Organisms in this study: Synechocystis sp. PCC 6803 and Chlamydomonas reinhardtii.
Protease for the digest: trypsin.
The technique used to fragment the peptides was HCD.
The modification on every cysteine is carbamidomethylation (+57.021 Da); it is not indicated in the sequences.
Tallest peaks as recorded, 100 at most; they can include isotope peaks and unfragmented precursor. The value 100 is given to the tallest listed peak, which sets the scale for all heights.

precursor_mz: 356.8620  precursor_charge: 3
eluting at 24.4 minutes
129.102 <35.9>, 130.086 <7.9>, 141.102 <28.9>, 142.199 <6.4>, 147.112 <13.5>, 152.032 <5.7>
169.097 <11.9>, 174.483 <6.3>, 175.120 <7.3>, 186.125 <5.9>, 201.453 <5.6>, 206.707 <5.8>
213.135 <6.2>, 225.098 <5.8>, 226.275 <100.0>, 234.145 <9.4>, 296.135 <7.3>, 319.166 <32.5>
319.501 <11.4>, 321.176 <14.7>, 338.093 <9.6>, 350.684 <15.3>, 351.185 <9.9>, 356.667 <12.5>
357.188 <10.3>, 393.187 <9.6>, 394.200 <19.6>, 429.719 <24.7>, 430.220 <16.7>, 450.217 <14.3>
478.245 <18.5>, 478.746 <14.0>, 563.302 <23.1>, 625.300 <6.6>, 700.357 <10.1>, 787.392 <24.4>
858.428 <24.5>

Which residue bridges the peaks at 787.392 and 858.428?
A difference of 71.036 is observed; it matches alanine (A), residue mass 71.037.

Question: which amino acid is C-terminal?
Lysine (K)

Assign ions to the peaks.
147.112 y(1)
234.145 y(2)
321.176 y(3)
450.217 y(4)
563.302 y(5)
700.357 y(6)
350.684 y(6)++
787.392 y(7)
394.200 y(7)++
858.428 y(8)
429.719 y(8)++
478.245 y(9)++
319.166 y(9)+++
129.102 y(1)-H2O
130.086 y(1)-NH3
141.102 internal PA-CO
169.097 internal PA
225.098 internal SH
296.135 internal ASH
393.187 internal PASH
319.501 y(9)+++ iso1
351.185 y(6)++ iso1
430.220 y(8)++ iso1
478.746 y(9)++ iso1

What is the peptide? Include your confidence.
LPASHLESSK (99%)